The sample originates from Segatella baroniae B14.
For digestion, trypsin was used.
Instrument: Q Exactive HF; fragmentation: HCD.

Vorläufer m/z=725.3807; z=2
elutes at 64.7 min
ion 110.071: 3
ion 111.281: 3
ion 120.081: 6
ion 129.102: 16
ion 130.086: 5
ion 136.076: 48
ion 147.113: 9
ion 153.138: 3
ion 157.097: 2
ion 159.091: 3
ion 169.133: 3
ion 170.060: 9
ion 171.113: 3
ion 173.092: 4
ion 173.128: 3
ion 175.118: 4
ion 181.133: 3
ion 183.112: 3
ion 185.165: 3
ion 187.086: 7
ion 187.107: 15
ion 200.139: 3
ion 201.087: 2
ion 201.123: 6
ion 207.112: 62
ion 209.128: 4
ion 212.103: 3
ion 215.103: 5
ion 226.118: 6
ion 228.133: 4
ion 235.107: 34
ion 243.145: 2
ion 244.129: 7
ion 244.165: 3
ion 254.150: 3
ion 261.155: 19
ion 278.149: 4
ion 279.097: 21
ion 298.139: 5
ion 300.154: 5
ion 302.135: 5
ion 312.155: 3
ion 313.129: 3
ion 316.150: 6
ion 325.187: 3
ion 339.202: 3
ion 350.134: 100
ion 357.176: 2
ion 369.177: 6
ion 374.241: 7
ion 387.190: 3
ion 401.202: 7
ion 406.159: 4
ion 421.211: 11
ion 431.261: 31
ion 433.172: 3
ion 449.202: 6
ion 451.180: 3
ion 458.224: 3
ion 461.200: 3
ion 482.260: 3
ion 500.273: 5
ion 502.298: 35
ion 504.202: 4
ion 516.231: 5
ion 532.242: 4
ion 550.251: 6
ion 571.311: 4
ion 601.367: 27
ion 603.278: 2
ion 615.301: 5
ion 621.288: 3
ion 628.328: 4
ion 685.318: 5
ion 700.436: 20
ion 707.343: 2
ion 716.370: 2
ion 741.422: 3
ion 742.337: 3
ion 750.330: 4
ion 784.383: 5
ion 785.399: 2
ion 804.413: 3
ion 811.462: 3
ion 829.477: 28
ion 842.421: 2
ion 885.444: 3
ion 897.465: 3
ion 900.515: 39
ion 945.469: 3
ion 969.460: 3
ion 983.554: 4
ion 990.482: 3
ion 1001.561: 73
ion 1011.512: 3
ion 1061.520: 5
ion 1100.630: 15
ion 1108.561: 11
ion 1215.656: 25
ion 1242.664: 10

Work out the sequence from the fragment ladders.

The neutral mass of the precursor (m/z 725.3807, 2+) is 1448.747 Da.

y ions, from the C-terminus, starting at water plus a proton (19.018):
y1 147.113: +128.095 = K
y2 261.155: +114.042 = N
y3 374.241: +113.086 = L/I
y4 431.261: +57.020 = G
y5 502.298: +71.037 = A
y6 601.367: +99.069 = V
y7 700.436: +99.069 = V
y8 829.477: +129.041 = E
y9 900.515: +71.038 = A
y10 1001.561: +101.046 = T
y11 1100.630: +99.069 = V
y12 1215.656: +115.026 = D
What remains between the final y ion and the whole peptide (MH+)? 234.10 = perhaps A + Y, or F + S, or H + P (order unknown)

Start at 1.007 (a proton) and follow the b series from the N-terminus:
b2 235.107: +234.100 = perhaps A + Y, or F + S, or H + P (order unknown)
b3 350.134: +115.027 = D
b4 449.202: +99.068 = V
b5 550.251: +101.049 = T
b6 621.288: +71.037 = A
b7 750.330: +129.042 = E

That gives [gap 234.100]DVTAEVVAGLNK; these steps do not settle the rest. L is written for L/I.

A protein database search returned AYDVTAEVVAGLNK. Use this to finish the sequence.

Gap 234.100 -> AY (234.100)
Its calculated mass is 1448.751 Da, and the precursor gives 1448.747.

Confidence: near certain
Fragment ions:
- 129.102: y1-18
- 130.086: y1-17
- 136.076: imm Y
- 147.113: y1
- 171.113: internal VA
- 173.092: internal TA
- 173.128: internal VT-28
- 183.112: internal VT-18
- 187.107: internal DV-28
- 200.139: internal LN-28
- 201.087: internal AE
- 201.123: internal VT
- 207.112: a2
- 215.103: internal DV
- 228.133: internal LN
- 235.107: b2
- 243.145: y2-18
- 244.129: y2-17
- 261.155: y2
- 279.097: internal YD
- 298.139: internal DVT-18
- 300.154: internal AEV
- 302.135: internal TAE
- 316.150: internal DVT
- 350.134: b3
- 374.241: y3
- 387.190: internal DVTA
- 401.202: internal VTAE
- 421.211: a4
- 431.261: y4
- 449.202: b4
- 502.298: y5
- 532.242: b5-18
- 550.251: b5
- 601.367: y6
- 603.278: b6-18
- 621.288: b6
- 700.436: y7
- 716.370: precursor-18^2+
- 750.330: b7
- 811.462: y8-18
- 829.477: y8
- 900.515: y9
- 983.554: y10-18
- 1001.561: y10
- 1100.630: y11
- 1215.656: y12